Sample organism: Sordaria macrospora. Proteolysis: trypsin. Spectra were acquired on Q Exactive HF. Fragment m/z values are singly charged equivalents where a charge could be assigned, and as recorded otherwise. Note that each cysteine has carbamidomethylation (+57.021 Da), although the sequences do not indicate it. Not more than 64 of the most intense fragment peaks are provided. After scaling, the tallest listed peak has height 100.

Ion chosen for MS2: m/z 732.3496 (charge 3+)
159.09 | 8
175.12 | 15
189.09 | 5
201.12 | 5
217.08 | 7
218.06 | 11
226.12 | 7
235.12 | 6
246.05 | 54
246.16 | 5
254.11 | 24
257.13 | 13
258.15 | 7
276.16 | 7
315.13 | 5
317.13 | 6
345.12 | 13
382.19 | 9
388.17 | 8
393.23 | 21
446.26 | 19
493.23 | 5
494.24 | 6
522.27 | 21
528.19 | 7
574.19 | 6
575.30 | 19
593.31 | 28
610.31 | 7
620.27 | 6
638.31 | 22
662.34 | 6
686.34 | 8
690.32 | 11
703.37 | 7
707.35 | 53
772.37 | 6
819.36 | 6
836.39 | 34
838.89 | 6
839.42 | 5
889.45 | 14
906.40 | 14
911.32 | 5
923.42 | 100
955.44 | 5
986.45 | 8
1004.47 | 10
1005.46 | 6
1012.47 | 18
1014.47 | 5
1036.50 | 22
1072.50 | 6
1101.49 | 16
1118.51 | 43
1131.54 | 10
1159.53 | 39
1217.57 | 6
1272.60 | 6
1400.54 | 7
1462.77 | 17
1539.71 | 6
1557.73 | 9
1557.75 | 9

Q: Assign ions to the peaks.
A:
  175.12 y1
  246.16 y2
  393.23 y3
  522.27 y4
  593.31 y5
  707.35 y6
  836.39 y7
  923.42 y8
  1036.50 y9
  1557.73 y14
  257.13 b3
  388.17 b4
  638.31 b6
  1012.47 b10
  1159.53 b11
  690.32 y6-NH3
  819.36 y7-NH3
  906.40 y8-NH3
  838.89 y15-H2O++
  610.31 a6
  1131.54 a11
  189.09 int. SE-CO
  201.12 int. LS
  217.08 int. SE
  235.12 int. HP
  315.13 int. ENA
  382.19 int. MIH

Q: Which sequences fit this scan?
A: GAQMIHPGYGFLSENAEFAR
Confidence: 0.99

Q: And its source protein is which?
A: Pyruvate carboxylase (SMACR_05967, A0A8S8ZUM7), residues 97 to 116.

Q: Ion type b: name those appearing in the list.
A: b3, b4, b6, b10 and b11.

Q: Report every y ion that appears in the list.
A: y1, y2, y3, y4, y5, y6, y7, y8, y9 and y14.